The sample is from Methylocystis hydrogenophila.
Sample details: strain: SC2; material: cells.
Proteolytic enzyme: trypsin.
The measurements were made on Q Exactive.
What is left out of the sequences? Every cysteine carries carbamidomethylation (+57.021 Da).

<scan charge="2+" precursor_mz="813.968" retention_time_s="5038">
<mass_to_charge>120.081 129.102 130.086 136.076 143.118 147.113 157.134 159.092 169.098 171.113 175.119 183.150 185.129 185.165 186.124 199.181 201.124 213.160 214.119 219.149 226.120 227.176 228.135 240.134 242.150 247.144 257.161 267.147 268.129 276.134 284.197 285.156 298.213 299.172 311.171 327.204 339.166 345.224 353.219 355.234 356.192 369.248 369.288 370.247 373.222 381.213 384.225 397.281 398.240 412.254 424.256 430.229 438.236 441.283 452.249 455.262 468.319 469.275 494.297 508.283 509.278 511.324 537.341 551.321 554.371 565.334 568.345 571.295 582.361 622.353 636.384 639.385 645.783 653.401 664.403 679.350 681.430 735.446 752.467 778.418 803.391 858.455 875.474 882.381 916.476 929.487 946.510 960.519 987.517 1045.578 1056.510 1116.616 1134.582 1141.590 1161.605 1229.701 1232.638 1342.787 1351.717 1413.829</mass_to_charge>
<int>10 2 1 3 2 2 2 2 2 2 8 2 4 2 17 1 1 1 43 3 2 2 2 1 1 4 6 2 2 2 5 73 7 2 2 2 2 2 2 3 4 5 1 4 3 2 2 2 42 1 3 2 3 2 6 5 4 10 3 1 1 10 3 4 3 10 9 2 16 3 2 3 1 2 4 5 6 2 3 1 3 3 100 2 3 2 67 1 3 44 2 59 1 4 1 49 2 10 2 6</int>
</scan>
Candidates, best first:
1. NVAIIAVAPVGNYAVR	0.99
Modified residues: none | Chemical formula: C74H123N21O20 | Backbone bonds with an ion: 12 of 15 | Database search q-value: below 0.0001 | Source protein: DUF971 domain-containing protein (EHO51_13185, A0A3G8M778) | Protein positions: 61-76
Annotation: 175.119 = y1 | 345.224 = y3 | 508.283 = y4 | 679.350 = y6 | 778.418 = y7 | 875.474 = y8 | 438.236 = y8++ | 946.510 = y9 | 1045.578 = y10 | 1116.616 = y11 | 1229.701 = y12 | 1342.787 = y13 | 1413.829 = y14 | 214.119 = b2 | 285.156 = b3 | 398.240 = b4 | 511.324 = b5 | 582.361 = b6 | 681.430 = b7 | 752.467 = b8 | 858.455 = y8-NH3 | 929.487 = y9-NH3 | 267.147 = b3-H2O | 268.129 = b3-NH3 | 381.213 = b4-NH3 | 494.297 = b5-NH3 | 565.334 = b6-NH3 | 664.403 = b7-NH3 | 735.446 = b8-NH3 | 186.124 = a2 | 257.161 = a3 | 370.247 = a4 | 143.118 = int(VA-CO) | 157.134 = int(AI-CO) | 169.098 = int(AP) | 171.113 = int(VA) | 185.129 = int(AI) | 199.181 = int(II-CO) | 227.176 = int(II) | 242.150 = int(AVA) | 284.197 = int(VAI) | 298.213 = int(AII) | 355.234 = int(IAVA) | 369.248 = int(AIIA) | 397.281 = int(VAII) | 136.076 = imm(Y)